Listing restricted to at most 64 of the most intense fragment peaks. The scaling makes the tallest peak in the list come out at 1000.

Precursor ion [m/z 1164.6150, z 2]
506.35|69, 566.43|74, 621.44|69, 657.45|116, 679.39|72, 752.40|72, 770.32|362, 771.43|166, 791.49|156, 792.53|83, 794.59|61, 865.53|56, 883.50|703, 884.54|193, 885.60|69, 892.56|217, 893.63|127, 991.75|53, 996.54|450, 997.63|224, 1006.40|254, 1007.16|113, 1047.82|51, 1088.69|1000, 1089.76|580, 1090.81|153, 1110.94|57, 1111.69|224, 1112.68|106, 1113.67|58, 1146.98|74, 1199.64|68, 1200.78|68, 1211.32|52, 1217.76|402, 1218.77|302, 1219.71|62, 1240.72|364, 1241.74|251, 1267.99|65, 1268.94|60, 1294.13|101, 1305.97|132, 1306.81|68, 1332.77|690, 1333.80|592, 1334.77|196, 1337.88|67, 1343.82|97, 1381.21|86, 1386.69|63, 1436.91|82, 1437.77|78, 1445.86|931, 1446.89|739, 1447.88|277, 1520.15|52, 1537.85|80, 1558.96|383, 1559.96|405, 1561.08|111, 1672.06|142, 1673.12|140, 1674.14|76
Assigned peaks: 506.35 y4 | 621.44 y5 | 657.45 b6 | 752.40 b7-H2O | 770.32 b7 | 771.43 b7 iso1 | 791.49 y7 | 792.53 y7 iso1 | 865.53 b8-H2O | 883.50 b8 | 884.54 b8 iso1 | 892.56 y8 | 893.63 y8 iso1 | 991.75 y9 | 996.54 b9 | 997.63 b9 iso1 | 1006.40 y18²⁺ | 1088.69 y10 | 1089.76 y10 iso1 | 1111.69 b10 | 1112.68 b10 iso1 | 1199.64 y11-H2O | 1217.76 y11 | 1218.77 y11 iso1 | 1240.72 b11 | 1241.74 b11 iso1 | 1332.77 y12 | 1333.80 y12 iso1 | 1337.88 b12 | 1436.91 b13 | 1437.77 b13 iso1 | 1445.86 y13 | 1446.89 y13 iso1 | 1537.85 b14 | 1558.96 y14 | 1559.96 y14 iso1 | 1672.06 y15 | 1673.12 y15 iso1
Interpretation: MADPELLILDEPVTGLDFIAR (99%)
Error: +3.1 ppm
Intensity explained: 82%
Bond coverage: 12 of 20
Species: Bacillus subtilis
Measured neutral mass: 2327.215 Da

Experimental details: The biological material was derived from Bacillus subtilis subsp. subtilis str. 168. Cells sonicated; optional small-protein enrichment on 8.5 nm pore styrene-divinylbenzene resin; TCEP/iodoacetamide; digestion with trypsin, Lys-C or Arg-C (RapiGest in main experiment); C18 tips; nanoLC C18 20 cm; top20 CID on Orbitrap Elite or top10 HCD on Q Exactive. Conditions of this sample: strain: 168 trp+; material: cells (intracellular proteins); extract: Arg-C digest; method: LTQ Orbitrap Elite, CID. Proteolysis was carried out with trypsin. The method of fragmentation was CID. Fragments were measured at unit resolution, so match them within 0.5 m/z.